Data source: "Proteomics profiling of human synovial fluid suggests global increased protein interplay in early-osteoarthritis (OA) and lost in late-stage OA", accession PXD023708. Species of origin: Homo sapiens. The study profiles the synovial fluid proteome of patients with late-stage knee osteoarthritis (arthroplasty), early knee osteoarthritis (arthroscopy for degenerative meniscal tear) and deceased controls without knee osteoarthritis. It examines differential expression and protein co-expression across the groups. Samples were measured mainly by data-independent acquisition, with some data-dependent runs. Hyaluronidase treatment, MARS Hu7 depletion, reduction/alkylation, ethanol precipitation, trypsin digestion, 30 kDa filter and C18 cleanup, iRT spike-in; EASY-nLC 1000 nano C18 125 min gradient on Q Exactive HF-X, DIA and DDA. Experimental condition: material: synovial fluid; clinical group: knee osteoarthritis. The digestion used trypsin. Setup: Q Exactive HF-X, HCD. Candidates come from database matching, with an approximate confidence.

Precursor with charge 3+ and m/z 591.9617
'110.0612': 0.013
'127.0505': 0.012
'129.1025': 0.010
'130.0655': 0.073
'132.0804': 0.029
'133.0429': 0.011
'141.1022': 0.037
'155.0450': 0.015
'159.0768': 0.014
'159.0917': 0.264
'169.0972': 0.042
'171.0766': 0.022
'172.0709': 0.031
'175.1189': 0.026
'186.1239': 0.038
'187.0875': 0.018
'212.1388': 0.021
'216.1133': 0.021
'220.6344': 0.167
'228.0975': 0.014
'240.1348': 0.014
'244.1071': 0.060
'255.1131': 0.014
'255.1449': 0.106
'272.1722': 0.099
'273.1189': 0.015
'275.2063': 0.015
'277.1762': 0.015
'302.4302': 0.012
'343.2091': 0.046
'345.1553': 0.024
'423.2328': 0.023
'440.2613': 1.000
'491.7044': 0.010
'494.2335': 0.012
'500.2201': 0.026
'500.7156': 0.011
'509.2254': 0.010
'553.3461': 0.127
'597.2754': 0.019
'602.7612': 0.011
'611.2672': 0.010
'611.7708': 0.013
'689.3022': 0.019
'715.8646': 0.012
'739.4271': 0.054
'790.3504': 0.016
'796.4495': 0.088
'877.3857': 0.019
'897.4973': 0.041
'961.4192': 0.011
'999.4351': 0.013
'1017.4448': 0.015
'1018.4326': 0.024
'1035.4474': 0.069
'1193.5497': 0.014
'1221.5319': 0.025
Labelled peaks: 440.2613 -> y(4) | 159.0917 -> immonium W | 220.6344 -> y(4)²⁺ | 553.3461 -> y(5) | 255.1449 -> y(2)-NH3 | 272.1722 -> y(2) | 796.4495 -> y(7) | 1035.4474 -> b(10) | 244.1071 -> int. GW | 739.4271 -> y(6) | 343.2091 -> y(3) | 169.0972 -> int. PA | 897.4973 -> y(8) | 141.1022 -> int. PA-CO | 172.0709 -> b(2) | 175.1189 -> y(1) | 1221.5319 -> b(11) | 1018.4326 -> b(10)-NH3 | 345.1553 -> b(6)²⁺ | 423.2328 -> y(4)-NH3 | 216.1133 -> int. GW-CO | 877.3857 -> b(8) | 689.3022 -> b(6) | 790.3504 -> b(7) | 1017.4448 -> b(10)-H2O | 277.1762 -> y(5)²⁺ | 273.1189 -> b(3) | 155.0450 -> b(2)-NH3 | 159.0768 -> int. TG | 611.7708 -> b(11)²⁺ isotope | 715.8646 -> y(12)²⁺ | 133.0429 -> immonium C(cam) | 602.7612 -> b(11)-NH3²⁺ | 509.2254 -> b(10)-H2O²⁺ | 611.2672 -> b(11)²⁺
Sequence: GNTAK[Carbamidomethyl]C[Carbamidomethyl]TSTGWIPAPR (0.90)
Modifications: carbamidomethylation on K5 and carbamidomethylation on C6
Theoretical neutral mass: 1772.8628 Da
Precursor mass error: +0.3 ppm
Intensity explained: 86%
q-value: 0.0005